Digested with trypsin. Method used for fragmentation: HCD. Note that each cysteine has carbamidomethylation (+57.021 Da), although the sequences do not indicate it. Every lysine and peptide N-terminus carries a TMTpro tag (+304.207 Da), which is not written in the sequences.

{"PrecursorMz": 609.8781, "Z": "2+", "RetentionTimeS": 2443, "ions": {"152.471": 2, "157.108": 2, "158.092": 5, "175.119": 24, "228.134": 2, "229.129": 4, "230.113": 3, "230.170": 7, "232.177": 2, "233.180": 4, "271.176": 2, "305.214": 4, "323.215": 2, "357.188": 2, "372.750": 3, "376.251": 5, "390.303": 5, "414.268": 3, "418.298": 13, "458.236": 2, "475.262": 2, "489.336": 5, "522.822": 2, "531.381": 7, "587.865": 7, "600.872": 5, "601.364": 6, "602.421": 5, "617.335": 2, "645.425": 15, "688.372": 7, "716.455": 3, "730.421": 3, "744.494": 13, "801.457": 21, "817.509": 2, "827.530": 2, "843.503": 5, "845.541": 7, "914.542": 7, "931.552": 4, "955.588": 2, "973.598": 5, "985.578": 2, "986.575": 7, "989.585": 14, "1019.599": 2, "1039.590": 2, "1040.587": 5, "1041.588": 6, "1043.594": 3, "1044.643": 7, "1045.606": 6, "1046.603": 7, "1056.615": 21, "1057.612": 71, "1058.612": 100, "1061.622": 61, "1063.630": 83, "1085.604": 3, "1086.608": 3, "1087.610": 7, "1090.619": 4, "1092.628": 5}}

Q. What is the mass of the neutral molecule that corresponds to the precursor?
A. Take the m/z, subtract 1.00728, multiply what remains by 2, and you get 1217.742 Da.

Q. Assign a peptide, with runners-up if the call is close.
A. {"ILNVTQAR": "99%"}

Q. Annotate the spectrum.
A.
- 175.12: y1
- 475.26: y4
- 688.37: y6
- 801.46: y7
- 418.30: b1
- 531.38: b2
- 645.43: b3
- 744.49: b4
- 845.54: b5
- 973.60: b6
- 1044.64: b7
- 157.11: y1-H2O
- 158.09: y1-NH3
- 229.13: y2-NH3
- 357.19: y3-NH3
- 458.24: y4-NH3
- 827.53: b5-H2O
- 955.59: b6-H2O
- 390.30: a1
- 600.87: precursor-H2O++
- 601.36: precursor-NH3++
- 305.21: intact tag

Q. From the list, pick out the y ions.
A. y1, y4, y6 and y7.

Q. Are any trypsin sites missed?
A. None.

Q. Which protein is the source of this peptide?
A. Transmembrane protein 126A (Tmem126a, Q9D8Y1), residues 58 to 65.